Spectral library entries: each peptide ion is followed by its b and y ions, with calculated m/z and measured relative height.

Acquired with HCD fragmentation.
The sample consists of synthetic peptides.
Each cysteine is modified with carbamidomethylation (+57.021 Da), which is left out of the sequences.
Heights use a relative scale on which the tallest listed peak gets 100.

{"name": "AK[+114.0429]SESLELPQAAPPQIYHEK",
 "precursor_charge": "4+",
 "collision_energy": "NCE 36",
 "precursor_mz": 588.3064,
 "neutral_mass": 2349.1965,
 "mz_array": [147.113, 276.155, 314.182, 345.184, 401.214, 413.214, 457.740, 460.242, 506.267, 530.257, 541.785, 576.278, 617.289, 670.346, 689.362, 689.859, 730.373, 817.420, 831.428, 859.416, 914.473, 972.500, 1011.526, 1082.563, 1153.600],
 "intensity_array": [8, 9, 11, 3, 6, 30, 10, 9, 48, 6, 3, 44, 23, 3, 34, 8, 25, 14, 4, 52, 36, 10, 100, 15, 22],
 "ion": ["y1", "y2", "b2", "y5^2", "b3", "y3", "y7^2", "y12^3", "y8^2", "b4", "y9^2", "y4", "b5", "b12^2", "y5", "y12^2", "b6", "y6", "b15^2", "b7", "y7", "b8", "y8", "y9", "y10"]}

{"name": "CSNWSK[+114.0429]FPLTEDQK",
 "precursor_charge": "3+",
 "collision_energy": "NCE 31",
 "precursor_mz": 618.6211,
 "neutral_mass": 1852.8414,
 "mz_array": [147.113, 248.070, 275.171, 362.113, 390.198, 415.716, 489.251, 519.241, 548.192, 610.320, 620.289, 635.224, 653.836, 733.373, 830.425, 847.413, 877.362, 977.494, 1024.431],
 "intensity_array": [7, 13, 13, 18, 12, 33, 5, 8, 15, 3, 39, 7, 3, 19, 100, 2, 8, 17, 6],
 "ion": ["y1", "b2", "y2", "b3", "y3", "y7^2", "y8^2", "y4", "b4", "y9^2", "y5", "b5", "y10^2", "y6", "y7", "y13^2", "b6", "y8", "b7"]}

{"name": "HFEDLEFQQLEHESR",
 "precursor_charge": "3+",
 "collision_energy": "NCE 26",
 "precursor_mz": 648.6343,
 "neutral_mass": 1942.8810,
 "mz_array": [262.151, 264.630, 285.135, 329.151, 385.693, 391.194, 459.703, 528.253, 529.204, 587.286, 587.762, 642.288, 657.295, 708.349, 765.863, 770.379, 771.331, 830.384, 841.876, 898.438, 903.918, 918.399, 1026.496, 1173.565],
 "intensity_array": [31, 15, 62, 8, 8, 15, 15, 46, 8, 31, 23, 23, 77, 15, 15, 62, 100, 92, 23, 46, 85, 38, 15, 15],
 "ion": ["y2", "y4^2", "b2", "y5^2", "y6^2", "y3", "b7^2", "y4", "b4", "y9^2", "b9^2", "b5", "y5", "y11^2", "y12^2", "y6", "b6", "y13^2", "b13^2", "y7", "y14^2", "b7", "y8", "y9"]}

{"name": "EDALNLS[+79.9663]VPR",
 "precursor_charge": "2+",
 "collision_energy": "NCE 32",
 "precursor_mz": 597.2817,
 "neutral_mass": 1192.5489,
 "mz_array": [175.119, 245.077, 272.172, 316.114, 371.240, 383.186, 538.238, 765.365],
 "intensity_array": [36, 58, 100, 63, 19, 32, 16, 30],
 "ion": ["y1", "b2", "y2", "b3", "y3", "y6^2", "y4", "y6"]}

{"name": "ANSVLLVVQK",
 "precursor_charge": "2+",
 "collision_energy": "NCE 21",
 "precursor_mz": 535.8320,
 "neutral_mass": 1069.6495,
 "mz_array": [147.113, 186.087, 273.119, 275.171, 350.242, 372.188, 374.240, 443.292, 473.308, 485.272, 500.314, 586.392, 598.356, 697.424, 699.476, 796.493, 798.545, 885.577, 924.551, 999.620],
 "intensity_array": [9, 35, 18, 8, 1, 13, 19, 4, 30, 10, 4, 44, 8, 6, 100, 2, 25, 58, 3, 1],
 "ion": ["y1", "b2", "b3", "y2", "y6^2", "b4", "y3", "y8^2", "y4", "b5", "y9^2", "y5", "b6", "b7", "y6", "b8", "y7", "y8", "b9", "y9"]}

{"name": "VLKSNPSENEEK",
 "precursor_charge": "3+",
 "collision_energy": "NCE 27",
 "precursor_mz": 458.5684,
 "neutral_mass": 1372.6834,
 "mz_array": [147.113, 213.160, 271.668, 276.155, 320.195, 363.711, 405.198, 416.688, 428.287, 519.241, 542.330, 581.273, 637.815, 648.284, 726.414, 735.316, 832.368],
 "intensity_array": [10, 30, 3, 16, 3, 2, 6, 30, 3, 30, 14, 82, 42, 38, 2, 36, 100],
 "ion": ["y1", "b2", "b5^2", "y2", "b6^2", "b7^2", "y3", "y7^2", "b4", "y4", "b5", "y10^2", "y11^2", "y5", "b7", "y6", "y7"]}

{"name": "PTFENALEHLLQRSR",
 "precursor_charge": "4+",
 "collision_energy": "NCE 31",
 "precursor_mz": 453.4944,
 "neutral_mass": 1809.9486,
 "mz_array": [175.119, 199.108, 262.151, 303.851, 330.201, 346.176, 346.865, 384.560, 386.743, 408.239, 446.253, 455.272, 475.219, 519.794, 538.290, 571.973, 576.336, 589.262, 611.854, 659.395, 660.299, 668.876, 733.397, 772.479, 806.931],
 "intensity_array": [6, 14, 3, 16, 8, 3, 3, 6, 19, 5, 2, 78, 11, 100, 10, 5, 56, 17, 36, 3, 13, 79, 94, 1, 10],
 "ion": ["y1", "b2", "y2", "y7^3", "y5^2", "b3", "y8^3", "y9^3", "y6^2", "y10^3", "y11^3", "y7^2", "b4", "y8^2", "y13^3", "y14^3", "y9^2", "b5", "y10^2", "y5", "b6", "y11^2", "y12^2", "y6", "y13^2"]}

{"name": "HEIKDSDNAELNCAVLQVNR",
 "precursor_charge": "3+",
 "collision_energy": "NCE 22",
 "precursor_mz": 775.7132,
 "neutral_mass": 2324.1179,
 "mz_array": [175.119, 267.109, 289.162, 315.190, 380.193, 388.230, 413.190, 470.212, 480.258, 505.731, 508.288, 516.289, 537.280, 570.252, 593.822, 623.315, 626.794, 629.373, 658.343, 683.815, 710.347, 728.441, 763.831, 799.349, 799.478, 848.883, 905.425, 939.417, 959.509, 969.455, 973.473, 1010.454, 1018.989, 1030.016, 1073.552, 1076.010, 1094.537, 1139.496, 1186.636, 1252.580, 1315.679, 1366.623],
 "intensity_array": [14, 14, 39, 2, 8, 37, 2, 3, 8, 7, 3, 61, 14, 44, 15, 3, 54, 100, 3, 36, 2, 56, 44, 39, 44, 56, 31, 3, 36, 19, 3, 8, 19, 8, 41, 5, 5, 10, 15, 8, 3, 5],
 "ion": ["y1", "b2", "y2", "y5^2", "b3", "y3", "b7^2", "b8^2", "y8^2", "b9^2", "b4", "y4", "y9^2", "b10^2", "y10^2", "b5", "b11^2", "y5", "y11^2", "b12^2", "b6", "y6", "b13^2", "b14^2", "y7", "b15^2", "b16^2", "b8", "y8", "b17^2", "y17^2", "b9", "b18^2", "y18^2", "y9", "b19^2", "y19^2", "b10", "y10", "b11", "y11", "b12"]}